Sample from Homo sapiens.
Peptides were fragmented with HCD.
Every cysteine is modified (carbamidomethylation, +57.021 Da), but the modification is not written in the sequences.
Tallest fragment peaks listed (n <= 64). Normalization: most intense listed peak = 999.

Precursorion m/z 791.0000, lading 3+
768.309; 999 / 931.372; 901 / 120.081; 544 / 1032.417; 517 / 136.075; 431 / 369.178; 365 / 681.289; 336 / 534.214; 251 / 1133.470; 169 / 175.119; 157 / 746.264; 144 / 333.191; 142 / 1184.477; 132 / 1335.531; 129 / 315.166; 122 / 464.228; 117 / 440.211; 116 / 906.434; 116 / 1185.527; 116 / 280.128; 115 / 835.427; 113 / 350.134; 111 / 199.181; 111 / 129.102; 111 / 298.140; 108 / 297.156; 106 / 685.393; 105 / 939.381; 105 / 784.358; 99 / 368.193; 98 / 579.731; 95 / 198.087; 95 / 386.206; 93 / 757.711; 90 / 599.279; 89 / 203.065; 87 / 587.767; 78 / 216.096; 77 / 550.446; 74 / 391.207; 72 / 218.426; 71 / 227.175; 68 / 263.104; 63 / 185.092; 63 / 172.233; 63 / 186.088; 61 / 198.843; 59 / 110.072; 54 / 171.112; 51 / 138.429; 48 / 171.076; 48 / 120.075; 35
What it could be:
1. QSVAATEDSFDSTTYSFRDED, near certain
PTMs: none | Chemical formula: C99H143N25O43 | Precursor mass error: +0.4 ppm | Matched intensity: 70% | Cleavages seen: 10 of 20 | Species: Homo sapiens | Residues the ladder does not order: Q1-S2, A5-F10, D11-S12, R18-D21
Matched peaks:
534.214,y4
681.289,y5
768.309,y6
931.372,y7
1032.417,y8
1133.470,y9
1335.531,y11
216.096,b2
315.166,b3
386.206,b4
198.087,b2-H2O
297.156,b3-H2O
298.140,b3-NH3
368.193,b4-H2O
369.178,b4-NH3
440.211,b5-NH3
784.358,b8-H2O
171.112,internal VA
203.065,internal DS
263.104,internal FD
350.134,internal DSF
391.207,internal SFR
120.081,immonium F
136.075,immonium Y